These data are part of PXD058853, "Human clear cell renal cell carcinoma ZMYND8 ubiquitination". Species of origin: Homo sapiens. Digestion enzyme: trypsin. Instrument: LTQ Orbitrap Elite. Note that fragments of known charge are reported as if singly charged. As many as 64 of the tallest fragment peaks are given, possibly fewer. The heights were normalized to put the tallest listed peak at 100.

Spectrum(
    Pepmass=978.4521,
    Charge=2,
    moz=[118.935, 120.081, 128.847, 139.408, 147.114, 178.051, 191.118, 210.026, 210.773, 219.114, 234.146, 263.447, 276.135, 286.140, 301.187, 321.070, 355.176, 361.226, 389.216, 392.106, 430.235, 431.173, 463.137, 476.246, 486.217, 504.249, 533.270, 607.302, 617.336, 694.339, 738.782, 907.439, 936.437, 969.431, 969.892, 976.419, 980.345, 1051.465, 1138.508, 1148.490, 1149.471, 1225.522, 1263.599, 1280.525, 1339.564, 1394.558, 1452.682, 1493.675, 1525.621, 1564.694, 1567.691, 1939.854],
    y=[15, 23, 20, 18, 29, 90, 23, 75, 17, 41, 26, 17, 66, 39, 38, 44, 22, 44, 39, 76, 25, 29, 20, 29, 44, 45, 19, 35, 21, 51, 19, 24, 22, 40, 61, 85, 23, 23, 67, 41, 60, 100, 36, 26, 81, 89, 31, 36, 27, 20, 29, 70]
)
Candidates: {"FAGLDLNSSDNQSGGSTASK": "almost certain"}
Calculated monoisotopic mass: 1954.8868 Da
Share of listed intensity explained: 42%
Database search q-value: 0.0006
Precursor neutral mass: 1954.890 Da
Cleavage: one end was not made by the enzyme
Marked peaks: 1225.522 y13; 1339.564 y14; 1138.508 y12; 276.135 b3; 694.339 y8; 504.249 b5; 361.226 a4; 219.114 b2; 969.431 precursor-H2O 2+; 286.140 int GLD; 389.216 b4; 607.302 y7; 1452.682 y15; 147.114 y1; 1567.691 y16; 234.146 y2; 1051.465 y11; 120.081 immonium F; 191.118 a2; 936.437 y10; 617.336 b6